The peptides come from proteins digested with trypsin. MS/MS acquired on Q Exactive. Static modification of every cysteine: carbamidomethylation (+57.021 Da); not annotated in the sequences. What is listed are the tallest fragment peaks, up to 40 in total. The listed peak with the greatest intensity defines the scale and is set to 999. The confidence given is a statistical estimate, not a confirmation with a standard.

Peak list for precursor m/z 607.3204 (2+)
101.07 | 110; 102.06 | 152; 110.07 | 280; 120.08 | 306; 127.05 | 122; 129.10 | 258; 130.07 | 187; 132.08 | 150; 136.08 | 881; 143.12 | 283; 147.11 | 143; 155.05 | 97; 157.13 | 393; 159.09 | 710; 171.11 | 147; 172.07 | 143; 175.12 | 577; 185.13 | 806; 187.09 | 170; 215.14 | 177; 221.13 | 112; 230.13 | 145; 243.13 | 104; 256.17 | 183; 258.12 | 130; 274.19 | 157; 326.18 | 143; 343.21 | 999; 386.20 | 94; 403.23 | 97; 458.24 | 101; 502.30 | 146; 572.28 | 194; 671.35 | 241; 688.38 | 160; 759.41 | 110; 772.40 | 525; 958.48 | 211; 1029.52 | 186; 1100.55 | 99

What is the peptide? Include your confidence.
IAAWTVNDPAR
Match probability: 0.99

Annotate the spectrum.
a2 = 157.13, imm. W = 159.09, y1 = 175.12, b2 = 185.13, internal AW-CO = 230.13, b3 = 256.17, internal AW = 258.12, y3-NH3 = 326.18, y3 = 343.21, y4 = 458.24, y5 = 572.28, y6 = 671.35, y7 = 772.40, y8 = 958.48, y9 = 1029.52, y10 = 1100.55

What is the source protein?
Glycerophosphodiester phosphodiesterase domain protein (L490_2827, A0ABR4RBK6), residues 243 to 253.

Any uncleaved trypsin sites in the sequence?
Count: 0.